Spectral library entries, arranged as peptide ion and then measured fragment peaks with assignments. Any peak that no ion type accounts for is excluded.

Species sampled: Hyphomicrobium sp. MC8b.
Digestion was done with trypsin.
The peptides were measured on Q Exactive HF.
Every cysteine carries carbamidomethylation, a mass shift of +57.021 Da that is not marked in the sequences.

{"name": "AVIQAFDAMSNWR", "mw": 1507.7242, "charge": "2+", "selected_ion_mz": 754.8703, "masses": [104.05, 120.08, 143.12, 159.09, 171.11, 172.11, 175.12, 185.16, 200.10, 213.16, 219.11, 242.15, 263.10, 266.18, 284.20, 313.19, 334.14, 341.22, 344.17, 347.17, 361.19, 458.21, 475.25, 562.27, 604.27, 693.31, 747.32, 764.35, 879.38, 1008.43, 1026.45, 1097.48, 1207.53, 1208.52, 1225.54, 1338.61], "heights": [2.4, 24.7, 52.1, 8.6, 51.8, 3.8, 26.0, 3.0, 12.1, 2.2, 3.7, 55.4, 4.1, 2.2, 12.7, 16.1, 9.4, 2.6, 12.1, 2.5, 12.8, 3.0, 3.2, 27.2, 7.8, 27.6, 3.3, 85.6, 44.3, 4.1, 67.6, 100.0, 7.6, 28.2, 25.5, 9.2], "annotation": ["imm(M)", "imm(F)", "a2+", "imm(W)", "b2+", "int. QA-CO", "y1+", "int. VI-CO", "int. QA", "int. VI", "int. AF", "int. IQ", "int. FD", "b3-H2O+", "b3+", "int. IQA", "int. AFD", "int. VIQ", "y2-NH3+", "int. QAF", "y2+", "y3-NH3+", "y3+", "y4+", "y10-H2O++", "y5+", "y6-NH3+", "y6+", "y7+", "y8-H2O+", "y8+", "y9+", "y10-H2O+", "y10-NH3+", "y10+", "y11+"]}
Chance of being right: 0.99

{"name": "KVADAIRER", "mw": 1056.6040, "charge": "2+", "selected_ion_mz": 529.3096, "masses": [84.08, 101.11, 112.09, 175.12, 304.16, 322.70, 415.73, 520.31, 520.80, 627.35, 644.38, 742.39, 813.42, 830.45, 912.48, 929.52], "heights": [100.0, 10.8, 10.4, 29.9, 4.2, 31.4, 3.9, 3.2, 5.8, 10.0, 10.7, 3.7, 22.7, 11.8, 5.5, 3.6], "annotation": ["imm(K-NH3)", "a1+", "imm(R-NH3)", "y1+", "y2+", "y5++", "y7++", "parent-H2O++", "parent-NH3++", "y5-NH3+", "y5+", "y6-NH3+", "y7-NH3+", "y7+", "y8-NH3+", "y8+"]}
Chance of being right: 0.99